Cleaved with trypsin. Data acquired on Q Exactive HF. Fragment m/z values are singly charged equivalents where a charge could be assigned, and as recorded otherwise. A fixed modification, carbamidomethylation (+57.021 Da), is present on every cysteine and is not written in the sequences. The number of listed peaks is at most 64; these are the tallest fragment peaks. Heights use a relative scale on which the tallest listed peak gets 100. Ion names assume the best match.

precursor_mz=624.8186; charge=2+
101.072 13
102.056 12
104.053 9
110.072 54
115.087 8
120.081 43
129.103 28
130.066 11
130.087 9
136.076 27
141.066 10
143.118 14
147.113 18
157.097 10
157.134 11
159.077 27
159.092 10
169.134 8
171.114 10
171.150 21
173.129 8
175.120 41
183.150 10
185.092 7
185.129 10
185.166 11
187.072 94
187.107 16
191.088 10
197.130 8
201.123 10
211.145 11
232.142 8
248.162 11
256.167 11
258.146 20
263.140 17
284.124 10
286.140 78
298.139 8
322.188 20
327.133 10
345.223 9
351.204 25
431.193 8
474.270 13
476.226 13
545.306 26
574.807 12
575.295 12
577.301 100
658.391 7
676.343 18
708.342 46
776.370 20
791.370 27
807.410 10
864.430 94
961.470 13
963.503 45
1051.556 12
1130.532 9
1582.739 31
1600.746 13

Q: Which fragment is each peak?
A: 147.113 y1; 351.204 y3; 577.301 y5; 708.342 y6; 807.410 y7; 864.430 y8; 963.503 y9; 187.072 b2; 286.140 b3; 129.103 y1-H2O; 130.087 y1-NH3; 159.077 a2; 258.146 a3; 157.097 internal-VG; 256.167 internal-VVG; 284.124 internal-PEG; 431.193 internal-PEGF; 102.056 Imm-E; 104.053 Imm-M; 120.081 Imm-F

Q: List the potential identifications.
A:
1. GEVVGVMPEGFK	0.99

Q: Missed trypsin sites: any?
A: The peptide contains none.

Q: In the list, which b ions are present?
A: b2 and b3.